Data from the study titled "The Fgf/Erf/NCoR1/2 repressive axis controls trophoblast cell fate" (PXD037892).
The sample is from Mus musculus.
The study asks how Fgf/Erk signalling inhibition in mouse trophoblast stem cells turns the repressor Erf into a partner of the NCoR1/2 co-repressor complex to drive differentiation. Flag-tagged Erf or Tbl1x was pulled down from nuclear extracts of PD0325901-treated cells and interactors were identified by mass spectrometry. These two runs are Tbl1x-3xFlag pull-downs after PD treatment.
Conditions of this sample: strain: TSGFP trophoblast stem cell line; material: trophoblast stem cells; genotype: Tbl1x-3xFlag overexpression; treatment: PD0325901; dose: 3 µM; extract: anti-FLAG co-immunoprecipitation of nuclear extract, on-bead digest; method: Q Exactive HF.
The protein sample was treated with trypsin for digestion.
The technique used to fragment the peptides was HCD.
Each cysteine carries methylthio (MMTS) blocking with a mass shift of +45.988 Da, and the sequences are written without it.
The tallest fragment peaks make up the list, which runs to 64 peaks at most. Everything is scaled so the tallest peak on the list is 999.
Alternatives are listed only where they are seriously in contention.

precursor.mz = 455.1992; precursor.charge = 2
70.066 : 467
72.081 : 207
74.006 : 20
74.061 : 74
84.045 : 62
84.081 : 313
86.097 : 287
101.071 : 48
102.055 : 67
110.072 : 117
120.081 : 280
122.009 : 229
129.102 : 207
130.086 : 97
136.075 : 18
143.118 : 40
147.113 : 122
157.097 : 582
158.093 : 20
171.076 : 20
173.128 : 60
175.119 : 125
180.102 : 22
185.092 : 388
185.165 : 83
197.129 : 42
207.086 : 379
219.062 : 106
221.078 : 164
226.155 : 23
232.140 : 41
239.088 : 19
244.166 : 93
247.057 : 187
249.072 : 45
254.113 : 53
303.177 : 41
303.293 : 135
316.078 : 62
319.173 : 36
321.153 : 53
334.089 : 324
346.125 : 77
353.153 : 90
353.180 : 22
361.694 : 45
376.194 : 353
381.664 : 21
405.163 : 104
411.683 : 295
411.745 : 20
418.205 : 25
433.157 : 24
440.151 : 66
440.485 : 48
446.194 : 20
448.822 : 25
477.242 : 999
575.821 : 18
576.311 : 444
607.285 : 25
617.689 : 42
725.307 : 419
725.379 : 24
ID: SPCVTGSGR [99%]
Modifications: only the fixed ones; Theoretical neutral mass: 908.3844 Da; Intensity explained: 62%; Cleavages seen: 8 of 8; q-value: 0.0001; Protein: Little elongation complex subunit 1 (Ice1, E9Q286); Observed mass: 908.384 Da; Residues whose order the peaks leave open: none
Annotated peaks:
m/z 70.066: imm P
m/z 72.081: imm V
m/z 74.061: imm T
m/z 157.097: a2
m/z 158.093: y1-NH3
m/z 175.119: y1
m/z 185.092: b2
m/z 219.062: PC-CO internal
m/z 221.078: CV-CO internal
m/z 232.140: y2
m/z 247.057: PC internal
m/z 249.072: CV internal
m/z 316.078: b3-H2O
m/z 319.173: y3
m/z 334.089: b3
m/z 346.125: PCV internal
m/z 376.194: y4
m/z 405.163: a4
m/z 411.683: y8²⁺
m/z 433.157: b4
m/z 446.194: prec-H2O²⁺
m/z 477.242: y5
m/z 576.311: y6
m/z 725.307: y7